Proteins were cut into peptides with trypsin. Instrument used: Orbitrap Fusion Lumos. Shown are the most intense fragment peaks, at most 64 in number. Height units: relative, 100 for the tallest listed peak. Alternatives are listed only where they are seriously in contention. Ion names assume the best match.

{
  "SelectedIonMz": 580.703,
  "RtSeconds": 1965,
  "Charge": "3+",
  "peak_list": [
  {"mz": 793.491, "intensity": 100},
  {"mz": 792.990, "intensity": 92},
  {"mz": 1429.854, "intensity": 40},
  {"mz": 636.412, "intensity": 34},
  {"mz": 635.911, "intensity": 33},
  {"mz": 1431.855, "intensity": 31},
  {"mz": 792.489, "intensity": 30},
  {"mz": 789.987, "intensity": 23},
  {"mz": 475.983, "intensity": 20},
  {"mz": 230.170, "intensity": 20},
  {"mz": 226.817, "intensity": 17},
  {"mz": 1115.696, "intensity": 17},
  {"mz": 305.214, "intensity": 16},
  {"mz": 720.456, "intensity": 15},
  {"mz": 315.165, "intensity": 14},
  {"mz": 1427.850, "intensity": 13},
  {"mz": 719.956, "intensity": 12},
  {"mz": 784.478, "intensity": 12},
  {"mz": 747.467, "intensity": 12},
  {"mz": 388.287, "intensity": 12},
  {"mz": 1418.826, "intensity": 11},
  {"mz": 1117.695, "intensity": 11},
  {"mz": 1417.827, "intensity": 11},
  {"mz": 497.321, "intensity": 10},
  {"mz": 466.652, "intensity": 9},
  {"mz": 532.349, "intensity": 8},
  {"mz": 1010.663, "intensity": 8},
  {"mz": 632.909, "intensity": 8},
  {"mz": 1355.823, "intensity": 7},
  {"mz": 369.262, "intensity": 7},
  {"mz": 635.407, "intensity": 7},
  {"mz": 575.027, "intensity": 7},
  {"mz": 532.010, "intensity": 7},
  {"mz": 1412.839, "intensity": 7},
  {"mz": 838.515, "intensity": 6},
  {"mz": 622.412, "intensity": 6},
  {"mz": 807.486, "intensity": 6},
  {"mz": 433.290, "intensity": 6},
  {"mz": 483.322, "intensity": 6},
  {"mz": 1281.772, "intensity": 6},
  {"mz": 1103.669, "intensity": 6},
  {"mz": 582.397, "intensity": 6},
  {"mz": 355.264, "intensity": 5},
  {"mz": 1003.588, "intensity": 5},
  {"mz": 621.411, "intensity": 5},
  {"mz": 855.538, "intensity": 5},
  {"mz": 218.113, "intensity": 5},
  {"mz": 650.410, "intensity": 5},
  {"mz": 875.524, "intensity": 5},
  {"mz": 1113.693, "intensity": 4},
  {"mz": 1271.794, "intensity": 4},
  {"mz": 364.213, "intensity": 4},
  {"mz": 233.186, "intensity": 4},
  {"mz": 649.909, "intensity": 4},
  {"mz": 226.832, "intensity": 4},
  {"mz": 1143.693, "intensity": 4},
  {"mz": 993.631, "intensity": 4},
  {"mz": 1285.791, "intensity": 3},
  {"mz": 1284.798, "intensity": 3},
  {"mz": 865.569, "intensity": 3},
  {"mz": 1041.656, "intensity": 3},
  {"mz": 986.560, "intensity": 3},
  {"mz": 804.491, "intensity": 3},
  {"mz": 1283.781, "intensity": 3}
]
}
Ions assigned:
218.113 → y2 +AQ
315.165 → y3 +P
747.467 → y4 +K(+304.21)
875.524 → y5 +Q
1003.588 → y6 +Q
369.262 → b1++ +(+304.21)-K(+304.21)
865.569 → b2 +Q
433.290 → b2++
993.631 → b3 +Q
497.321 → b3++
986.560 → y6-NH3
575.027 → parent-NH3+++
305.214 → tag ion
Peptide candidates: {"(+304.21)-K(+304.21)QQK(+304.21)PAQ": "90%"}
Chemical formula: C59[13C]21H137N15[15N]6O20
Theoretical neutral mass: 1739.0875 Da
Cleavages seen: 5 of 6